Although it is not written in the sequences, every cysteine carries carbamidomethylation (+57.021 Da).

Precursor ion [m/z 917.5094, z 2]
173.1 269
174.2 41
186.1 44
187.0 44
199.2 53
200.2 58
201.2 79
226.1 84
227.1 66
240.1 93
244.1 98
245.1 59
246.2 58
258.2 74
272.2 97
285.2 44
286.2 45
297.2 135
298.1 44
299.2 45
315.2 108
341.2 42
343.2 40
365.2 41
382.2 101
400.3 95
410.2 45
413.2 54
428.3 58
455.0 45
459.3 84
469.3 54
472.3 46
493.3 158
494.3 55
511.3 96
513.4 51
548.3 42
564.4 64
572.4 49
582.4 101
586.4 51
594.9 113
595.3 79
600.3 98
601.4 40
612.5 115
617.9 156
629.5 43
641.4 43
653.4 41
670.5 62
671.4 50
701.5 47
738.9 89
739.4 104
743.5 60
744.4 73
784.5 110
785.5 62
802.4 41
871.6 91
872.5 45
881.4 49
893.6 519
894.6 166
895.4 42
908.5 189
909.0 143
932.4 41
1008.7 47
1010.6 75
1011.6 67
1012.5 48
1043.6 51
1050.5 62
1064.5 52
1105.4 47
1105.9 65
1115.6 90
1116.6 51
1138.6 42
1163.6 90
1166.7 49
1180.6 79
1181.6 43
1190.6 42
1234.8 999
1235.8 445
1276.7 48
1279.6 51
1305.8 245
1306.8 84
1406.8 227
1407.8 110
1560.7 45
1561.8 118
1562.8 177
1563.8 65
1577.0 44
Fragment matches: b2-H2O (240.1) | b2 (258.2) | y2 (272.2) | b3-H2O (297.2) | b3 (315.2) | y3-H2O (382.2) | y3 (400.3) | b4-H2O (410.2) | b4 (428.3) | b5-H2O (511.3) | y4 (513.4) | b6-H2O (582.4) | b6 (600.3) | b6 isotope (601.4) | y5 (612.5) | y11++ (617.9) | y12++ (653.4) | y8 (893.6) | y8 isotope (894.6) | precursor-H2O++ (908.5) | y9 (1008.7) | y11 (1234.8) | y11 isotope (1235.8) | y12 (1305.8) | y12 isotope (1306.8) | y13 (1406.8) | y13 isotope (1407.8) | b15 (1562.8) | b15 isotope (1563.8) | y15 (1577.0)
Hits:
1. EQGLTAPEDPAIVIKPR - 99%
Elemental formula: C81H136N22O26
Precursor mass error: +2.5 ppm
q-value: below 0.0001
Protein: 5-carboxymethyl-2-hydroxymuconate Delta-isomerase (Nmar_0310, A9A422)
Stretches of unproven order: E1-Q2, P7-E8, P10-I12, P16-R17

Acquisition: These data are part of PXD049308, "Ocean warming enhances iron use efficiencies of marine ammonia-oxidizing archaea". Sample: Nitrosopumilus maritimus SCM1. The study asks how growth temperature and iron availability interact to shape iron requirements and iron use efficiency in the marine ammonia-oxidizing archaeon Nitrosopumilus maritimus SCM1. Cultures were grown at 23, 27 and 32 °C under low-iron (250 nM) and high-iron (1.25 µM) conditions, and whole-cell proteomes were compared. The sample: strain: SCM1; material: whole cells; medium: trace metal clean medium with 1 mM ammonia. Proteins were proteolysed with trypsin. These spectra were measured on Orbitrap Fusion. Expect fragment mass errors of up to 0.5 m/z.